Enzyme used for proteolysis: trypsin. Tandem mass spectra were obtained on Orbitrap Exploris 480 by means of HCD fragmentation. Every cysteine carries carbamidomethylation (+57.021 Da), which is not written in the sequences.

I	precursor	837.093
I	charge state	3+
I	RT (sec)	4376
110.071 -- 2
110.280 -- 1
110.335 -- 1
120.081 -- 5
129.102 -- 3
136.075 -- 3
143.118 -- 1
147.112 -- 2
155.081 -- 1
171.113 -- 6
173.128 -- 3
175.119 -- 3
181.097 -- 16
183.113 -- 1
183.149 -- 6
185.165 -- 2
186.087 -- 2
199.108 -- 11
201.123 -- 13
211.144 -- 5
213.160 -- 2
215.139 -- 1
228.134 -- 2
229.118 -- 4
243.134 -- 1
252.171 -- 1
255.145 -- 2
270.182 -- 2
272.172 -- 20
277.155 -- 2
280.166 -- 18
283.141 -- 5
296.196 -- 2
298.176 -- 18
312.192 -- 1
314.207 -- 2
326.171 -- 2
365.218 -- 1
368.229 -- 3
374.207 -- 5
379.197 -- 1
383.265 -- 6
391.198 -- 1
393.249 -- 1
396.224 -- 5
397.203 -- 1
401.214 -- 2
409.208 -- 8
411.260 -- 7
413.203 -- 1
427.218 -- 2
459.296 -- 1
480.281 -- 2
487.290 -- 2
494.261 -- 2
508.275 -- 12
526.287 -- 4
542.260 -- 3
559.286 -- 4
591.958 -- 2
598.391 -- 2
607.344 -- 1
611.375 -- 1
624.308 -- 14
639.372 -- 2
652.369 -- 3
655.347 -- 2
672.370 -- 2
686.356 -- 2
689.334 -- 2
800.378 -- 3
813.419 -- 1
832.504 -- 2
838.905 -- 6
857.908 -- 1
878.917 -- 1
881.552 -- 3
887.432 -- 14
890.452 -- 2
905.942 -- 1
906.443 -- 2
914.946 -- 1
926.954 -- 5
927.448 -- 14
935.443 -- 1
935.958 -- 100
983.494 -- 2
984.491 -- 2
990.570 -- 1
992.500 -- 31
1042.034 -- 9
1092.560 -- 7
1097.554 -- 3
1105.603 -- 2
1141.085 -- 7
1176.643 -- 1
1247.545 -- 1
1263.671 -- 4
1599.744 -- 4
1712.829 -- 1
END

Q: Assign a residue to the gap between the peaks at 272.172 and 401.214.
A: Between the peaks lies a gap of 129.042, matching glutamate (E), for which the residue mass is 129.043.

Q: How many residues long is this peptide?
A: The peptide has 22 residues.

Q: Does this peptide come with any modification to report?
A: No, none to report.

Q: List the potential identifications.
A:
* DLPTVLPPGLEIAAFCEREEPR (99%)

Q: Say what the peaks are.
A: 935.958 y16^2, 992.500 y17^2, 272.172 y2, 298.176 a3, 181.097 internal PT-H2O, 927.448 y16-NH3^2, 887.432 y15^2, 201.123 a2, 508.275 b5-H2O, 199.108 internal PT, 1042.034 y18^2, 409.208 b4-H2O, 1141.085 y20^2, 1092.560 y19^2, 411.260 internal LPTV, 838.905 y14^2, 171.113 internal GL, 183.149 internal LP-CO, 926.954 y16-H2O^2, 211.144 internal LP, 120.081 imm. F, 526.287 b5, 229.118 b2, 175.119 y1, 689.334 y11^2, 213.160 internal VL, 639.372 b6, 185.165 internal VL-CO, 686.356 y5, 427.218 b4, 314.207 internal TVL, 401.214 y3, 255.145 y2-NH3, 296.196 internal TVL-H2O, 983.494 y17-H2O^2, 326.171 b3, 494.261 internal PPGLE, 215.139 internal LE-CO, 155.081 internal PG, 878.917 y15-NH3^2, 143.118 internal GL-CO, 611.375 a6, 1247.545 y10-NH3, 607.344 internal PPGLEI, 312.192 internal LPT, 243.134 internal LE, 365.218 internal LPPG

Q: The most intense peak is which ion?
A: Peak m/z 935.958 -> y16^2: the last 16 residues (PPGLEIAAFCEREEPR), charge 2+.

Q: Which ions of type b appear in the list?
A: b2, b3, b4, b5 and b6.

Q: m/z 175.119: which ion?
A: The signal at m/z 175.119 corresponds to y1, namely the last residue (R), charge 1+.